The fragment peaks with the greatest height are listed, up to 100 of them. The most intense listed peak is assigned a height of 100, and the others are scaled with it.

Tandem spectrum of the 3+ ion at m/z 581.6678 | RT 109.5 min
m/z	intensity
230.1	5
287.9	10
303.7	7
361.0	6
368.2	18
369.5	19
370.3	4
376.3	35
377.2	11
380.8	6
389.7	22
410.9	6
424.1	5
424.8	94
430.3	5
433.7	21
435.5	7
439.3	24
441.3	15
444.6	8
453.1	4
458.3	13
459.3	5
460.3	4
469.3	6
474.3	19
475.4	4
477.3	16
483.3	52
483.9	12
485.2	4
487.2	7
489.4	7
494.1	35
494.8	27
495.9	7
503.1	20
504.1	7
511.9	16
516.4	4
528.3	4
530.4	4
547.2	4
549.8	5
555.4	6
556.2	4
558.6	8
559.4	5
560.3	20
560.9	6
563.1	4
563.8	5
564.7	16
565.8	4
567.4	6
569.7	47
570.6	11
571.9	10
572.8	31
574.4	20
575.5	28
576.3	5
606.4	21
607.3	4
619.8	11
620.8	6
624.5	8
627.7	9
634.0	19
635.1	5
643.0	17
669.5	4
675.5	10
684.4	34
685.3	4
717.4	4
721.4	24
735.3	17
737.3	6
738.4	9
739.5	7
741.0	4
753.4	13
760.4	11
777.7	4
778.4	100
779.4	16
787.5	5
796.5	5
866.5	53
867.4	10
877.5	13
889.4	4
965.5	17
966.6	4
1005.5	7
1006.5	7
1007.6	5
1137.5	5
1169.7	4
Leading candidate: no confident match
Observed mass: 1741.982 Da

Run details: Sample origin: Homo sapiens. Conditions of this sample: run type: fraction series; strain: Jurkat; material: cells; health: T-cell acute lymphoblastic leukemia cell line; time: 4 hours; tmt channels: vehicle (DMSO) x3, ALV1 1 µM, ALV2 1 µM; fraction: 5. Proteins were proteolysed with trypsin. MS2 spectra: CID, acquired on Orbitrap Fusion Lumos. The fragment scans are low resolution (about ±0.5 m/z).